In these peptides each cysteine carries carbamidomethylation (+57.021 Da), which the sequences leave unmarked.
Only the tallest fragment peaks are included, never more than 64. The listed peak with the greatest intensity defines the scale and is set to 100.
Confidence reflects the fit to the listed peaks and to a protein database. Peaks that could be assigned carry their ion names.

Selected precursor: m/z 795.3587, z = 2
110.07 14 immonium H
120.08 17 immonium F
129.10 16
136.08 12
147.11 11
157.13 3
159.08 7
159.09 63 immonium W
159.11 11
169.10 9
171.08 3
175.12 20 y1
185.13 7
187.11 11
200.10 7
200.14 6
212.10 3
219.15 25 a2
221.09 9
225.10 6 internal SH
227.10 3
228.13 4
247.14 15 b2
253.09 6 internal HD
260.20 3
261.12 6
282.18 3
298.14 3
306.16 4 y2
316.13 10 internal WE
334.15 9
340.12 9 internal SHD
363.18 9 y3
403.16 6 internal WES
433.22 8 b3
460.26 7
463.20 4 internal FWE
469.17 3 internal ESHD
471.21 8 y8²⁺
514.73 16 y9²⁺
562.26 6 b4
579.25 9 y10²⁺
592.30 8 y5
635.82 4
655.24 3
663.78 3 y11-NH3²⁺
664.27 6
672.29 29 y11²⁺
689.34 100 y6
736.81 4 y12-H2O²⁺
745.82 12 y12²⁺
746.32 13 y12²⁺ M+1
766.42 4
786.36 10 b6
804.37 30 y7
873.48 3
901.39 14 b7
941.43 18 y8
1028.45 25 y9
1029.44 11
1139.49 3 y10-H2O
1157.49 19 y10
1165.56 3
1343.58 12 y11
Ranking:
#1 VFWESHDPTQGMR - 99%
Chemical formula: C70H100N20O21S
Error: -4.0 ppm
Explained intensity: 75%
Organism: Myxococcus xanthus
Order not shown by the fragments: T9-Q10

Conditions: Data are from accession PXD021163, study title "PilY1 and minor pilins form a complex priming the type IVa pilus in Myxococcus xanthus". Sample: Myxococcus xanthus DK 1622. Experimental condition: strain: DK1622 derivative. Digestion enzyme: trypsin. The peptides were measured on Q Exactive.